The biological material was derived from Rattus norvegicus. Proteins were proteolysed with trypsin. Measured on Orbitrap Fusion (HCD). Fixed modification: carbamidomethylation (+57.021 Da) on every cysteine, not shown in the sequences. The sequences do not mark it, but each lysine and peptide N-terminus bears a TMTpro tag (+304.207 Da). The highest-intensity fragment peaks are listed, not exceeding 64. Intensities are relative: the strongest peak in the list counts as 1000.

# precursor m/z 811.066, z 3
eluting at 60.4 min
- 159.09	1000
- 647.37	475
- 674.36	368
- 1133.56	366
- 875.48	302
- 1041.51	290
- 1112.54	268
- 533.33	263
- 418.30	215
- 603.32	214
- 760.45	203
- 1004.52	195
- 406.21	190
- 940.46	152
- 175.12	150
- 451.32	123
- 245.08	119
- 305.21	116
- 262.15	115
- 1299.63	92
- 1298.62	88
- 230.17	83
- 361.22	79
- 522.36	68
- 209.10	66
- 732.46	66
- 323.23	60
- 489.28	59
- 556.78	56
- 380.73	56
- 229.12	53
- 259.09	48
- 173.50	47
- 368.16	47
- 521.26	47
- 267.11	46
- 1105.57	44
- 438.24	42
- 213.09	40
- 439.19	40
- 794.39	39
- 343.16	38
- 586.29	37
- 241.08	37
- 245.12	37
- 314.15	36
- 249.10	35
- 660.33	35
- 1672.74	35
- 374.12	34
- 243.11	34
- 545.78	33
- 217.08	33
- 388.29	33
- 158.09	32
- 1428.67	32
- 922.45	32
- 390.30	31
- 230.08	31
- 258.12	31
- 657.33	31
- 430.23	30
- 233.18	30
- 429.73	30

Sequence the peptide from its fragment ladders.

With a charge of 3+, the precursor at m/z 811.066 amounts to 2430.176 Da as a neutral molecule.

y ladder as read from the C-terminus, with water plus a proton (19.018) as the base:
y1 175.12: +156.10 = R
y2 262.15: +87.03 = S
y3 361.22: +99.07 = V
y4 489.28: +128.06 = Q
y5 603.32: +114.04 = N
y6 674.36: +71.04 = A
y8 940.46: +266.10 = a gap that may be E + H (this step gives no order)
y9 1041.51: +101.05 = T
y10 1112.54: +71.03 = A
y11 1298.62: +186.08 = W
Interval from the last y ion to the full peptide (MH+): 1132.56 = a gap, left open

The b-ion series, read from the N-terminus, with a start of 1.007 (one proton):
b1 418.30: +417.29 = L/I with the terminal +304.21
b2 533.33: +115.03 = D
b3 647.37: +114.04 = N
b4 760.45: +113.08 = L/I
b5 875.48: +115.03 = D
b6 1004.52: +129.04 = E
b7 1133.56: +129.04 = E

Reading, N- to C-terminus: LDNLDEEWAT[266.10]ANQVSR (unresolved stretches are given as masses). I and L are not distinguished.

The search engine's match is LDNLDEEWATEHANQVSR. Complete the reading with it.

266.10: EH, 266.102 by calculation
Total: 2430.174 Da calculated, 2430.176 Da from the precursor.

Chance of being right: 0.99
Fragment assignments: 175.12 y1 | 262.15 y2 | 361.22 y3 | 489.28 y4 | 603.32 y5 | 674.36 y6 | 406.21 y7++ | 940.46 y8 | 1041.51 y9 | 521.26 y9++ | 1112.54 y10 | 556.78 y10++ | 1298.62 y11 | 418.30 b1 | 533.33 b2 | 647.37 b3 | 760.45 b4 | 875.48 b5 | 1004.52 b6 | 1133.56 b7 | 158.09 y1-NH3 | 245.12 y2-NH3 | 586.29 y5-NH3 | 657.33 y6-NH3 | 794.39 y7-NH3 | 922.45 y8-H2O | 390.30 a1 | 732.46 a4 | 1105.57 a7 | 209.10 HA internal | 217.08 DE-CO internal | 229.12 LD internal | 230.08 DN internal | 241.08 EE-H2O internal | 243.11 NQ internal | 245.08 DE internal | 249.10 EH-H2O internal | 258.12 WA internal | 259.09 EE internal | 267.11 EH internal | 314.15 ANQ internal | 343.16 DNL internal | 368.16 TEH internal | 374.12 DEE internal | 439.19 ATEH internal | 159.09 immonium W | 305.21 cleaved tag | 1299.63 y11 13C